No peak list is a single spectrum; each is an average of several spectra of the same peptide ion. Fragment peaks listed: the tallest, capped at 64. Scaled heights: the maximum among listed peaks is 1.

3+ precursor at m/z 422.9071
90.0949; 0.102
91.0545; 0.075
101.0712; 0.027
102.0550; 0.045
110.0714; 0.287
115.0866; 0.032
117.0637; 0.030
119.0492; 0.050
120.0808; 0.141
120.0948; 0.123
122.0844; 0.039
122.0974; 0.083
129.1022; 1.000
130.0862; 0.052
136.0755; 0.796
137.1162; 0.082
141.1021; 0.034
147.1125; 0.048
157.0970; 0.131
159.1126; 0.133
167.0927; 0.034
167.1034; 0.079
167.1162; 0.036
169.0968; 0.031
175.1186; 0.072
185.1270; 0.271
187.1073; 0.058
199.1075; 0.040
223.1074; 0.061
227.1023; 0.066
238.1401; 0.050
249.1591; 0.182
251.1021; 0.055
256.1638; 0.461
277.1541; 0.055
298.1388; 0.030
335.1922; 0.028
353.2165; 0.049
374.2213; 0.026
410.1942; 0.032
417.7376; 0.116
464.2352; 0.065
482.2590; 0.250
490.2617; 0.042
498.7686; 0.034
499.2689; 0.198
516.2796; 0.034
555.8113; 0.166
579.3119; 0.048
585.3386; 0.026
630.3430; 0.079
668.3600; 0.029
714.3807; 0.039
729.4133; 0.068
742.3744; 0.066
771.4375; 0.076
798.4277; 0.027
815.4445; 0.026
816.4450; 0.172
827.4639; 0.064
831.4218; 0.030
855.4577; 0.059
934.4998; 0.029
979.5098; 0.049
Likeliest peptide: GVLYSVR(+10)PEAR(+10)
Conf.: high
Modifications: a heavy SILAC label on R7 and a heavy SILAC label on R11
Calculated monoisotopic mass: 1265.6995 Da
Share of listed intensity explained: 64%
Taxon: Escherichia coli
Order not shown by the fragments: G1-V2, V6-R7, P8-E9
Matched peaks: a2 at 129.1022, immonium Y at 136.0755, y2 at 256.1638, y1 at 185.1270, y4 at 482.2590, y8 2+ at 499.2689, LY-CO internal at 249.1591, y9 2+ at 555.8113, SV-CO internal at 159.1126, b2 at 157.0970, y7 2+ at 417.7376, PE internal at 227.1023, YS-CO internal at 223.1074, SV internal at 187.1073, LY internal at 277.1541, YS internal at 251.1021, SVR(+10) internal at 353.2165, immonium E at 102.0550, y8-H2O 2+ at 490.2617, PE-CO internal at 199.1075, y1-H2O at 167.1162, YSVR(+10) internal at 516.2796, SV-H2O internal at 169.0968, PEA internal at 298.1388, y6 2+ at 374.2213

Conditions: The sample was taken from Escherichia coli. Peptides were fragmented with HCD.